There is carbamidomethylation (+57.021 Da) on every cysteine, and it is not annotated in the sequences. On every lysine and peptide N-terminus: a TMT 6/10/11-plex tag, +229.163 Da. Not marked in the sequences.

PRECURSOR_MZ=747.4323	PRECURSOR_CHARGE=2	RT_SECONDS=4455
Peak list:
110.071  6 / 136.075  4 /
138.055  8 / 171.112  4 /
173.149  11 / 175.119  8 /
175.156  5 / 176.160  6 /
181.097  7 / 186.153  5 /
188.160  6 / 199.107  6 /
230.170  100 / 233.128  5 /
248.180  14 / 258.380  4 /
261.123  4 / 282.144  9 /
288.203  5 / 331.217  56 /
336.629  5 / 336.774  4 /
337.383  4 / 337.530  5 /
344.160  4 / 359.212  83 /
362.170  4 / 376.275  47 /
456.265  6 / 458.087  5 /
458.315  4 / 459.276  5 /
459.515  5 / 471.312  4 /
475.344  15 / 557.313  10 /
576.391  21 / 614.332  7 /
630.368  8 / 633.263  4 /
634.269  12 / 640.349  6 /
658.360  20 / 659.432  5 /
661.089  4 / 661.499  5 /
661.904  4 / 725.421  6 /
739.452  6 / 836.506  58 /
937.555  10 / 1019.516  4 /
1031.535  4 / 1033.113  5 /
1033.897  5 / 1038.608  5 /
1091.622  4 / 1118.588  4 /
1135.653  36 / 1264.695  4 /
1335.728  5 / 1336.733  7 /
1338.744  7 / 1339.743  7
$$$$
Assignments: 376.28 -> y1 +K, 475.34 -> y2 +V, 576.39 -> y3 +T, 739.45 -> y4 +Y, 836.51 -> y5 +P, 937.56 -> y6 +T, 1038.61 -> y7 +T, 1135.65 -> y8 +P, 359.21 -> b1 +E, 456.27 -> b2 +P, 557.31 -> b3 +T, 658.36 -> b4 +T, 1019.52 -> b7 +PYT, 1118.59 -> b8 +V, 458.32 -> y2-NH3, 640.35 -> b4-H2O, 331.22 -> a1, 630.37 -> a4, 171.11 -> PT-CO internal, 181.10 -> PT-H2O internal, 199.11 -> PT internal, 233.13 -> PY-CO internal, 261.12 -> PY internal, 344.16 -> TPY-H2O internal, 362.17 -> TPY internal, 136.08 -> imm(Y), 230.17 -> cleaved tag
Top candidate: EPTTPYTVK [almost certain, 99%]
PTMs: only the fixed ones
Monoisotopic mass: 1492.8543 Da
Mass error: -2.8 ppm
Matched intensity: 71%
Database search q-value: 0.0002
Protein match: Probable RNA-binding protein 19 (Rbm19, Q8R3C6)
Position in protein: 288-296
Taxon: Mus musculus
Neutral mass: 1492.850 Da

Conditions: The biological source of the sample is Mus musculus. The sample: material: primary lung fibroblasts; tmt channels: control, hypoosmotic, hyperosmotic, low temperature, high temperature (duplicates) mixed in one run. The proteins had been digested by trypsin. Instrument: Q Exactive, HCD.